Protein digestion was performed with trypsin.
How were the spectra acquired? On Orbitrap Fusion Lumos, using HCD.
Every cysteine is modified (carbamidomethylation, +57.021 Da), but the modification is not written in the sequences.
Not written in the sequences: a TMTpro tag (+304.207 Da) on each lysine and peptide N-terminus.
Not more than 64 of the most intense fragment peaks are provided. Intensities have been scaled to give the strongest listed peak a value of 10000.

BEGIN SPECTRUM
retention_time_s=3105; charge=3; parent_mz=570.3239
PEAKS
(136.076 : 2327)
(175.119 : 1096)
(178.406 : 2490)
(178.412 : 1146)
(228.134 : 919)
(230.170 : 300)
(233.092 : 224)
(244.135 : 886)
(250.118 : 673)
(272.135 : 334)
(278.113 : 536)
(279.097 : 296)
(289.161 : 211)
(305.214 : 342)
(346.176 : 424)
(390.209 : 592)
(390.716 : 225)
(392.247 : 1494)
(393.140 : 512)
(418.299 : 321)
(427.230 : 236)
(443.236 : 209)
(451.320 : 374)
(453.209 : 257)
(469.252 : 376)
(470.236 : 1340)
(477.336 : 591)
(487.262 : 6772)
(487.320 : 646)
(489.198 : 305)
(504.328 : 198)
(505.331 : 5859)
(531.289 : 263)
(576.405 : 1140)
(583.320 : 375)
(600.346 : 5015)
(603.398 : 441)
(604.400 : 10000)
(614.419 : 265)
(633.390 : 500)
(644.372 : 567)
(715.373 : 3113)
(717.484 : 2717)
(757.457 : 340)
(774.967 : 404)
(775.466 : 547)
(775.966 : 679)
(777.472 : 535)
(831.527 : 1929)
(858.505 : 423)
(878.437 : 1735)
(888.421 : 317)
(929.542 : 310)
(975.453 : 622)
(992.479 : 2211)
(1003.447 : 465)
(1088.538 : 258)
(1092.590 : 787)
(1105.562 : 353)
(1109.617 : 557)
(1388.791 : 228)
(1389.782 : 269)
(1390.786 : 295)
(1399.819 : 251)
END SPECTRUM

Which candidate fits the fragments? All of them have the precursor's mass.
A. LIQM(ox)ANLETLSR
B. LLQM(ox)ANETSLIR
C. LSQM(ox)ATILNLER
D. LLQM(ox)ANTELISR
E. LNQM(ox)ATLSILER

C
b and y ions matched: 2 for A, 2 for B, 9 for C, 3 for D and 3 for E.

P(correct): 0.99
Interpreted peaks:
175.119  y1
531.289  y4
644.372  y5
757.457  y6
858.505  y7
929.542  y8
418.299  b1
505.331  b2
633.390  b3
487.320  b2-18
1388.791  b10-17
477.336  a2
305.214  intact tag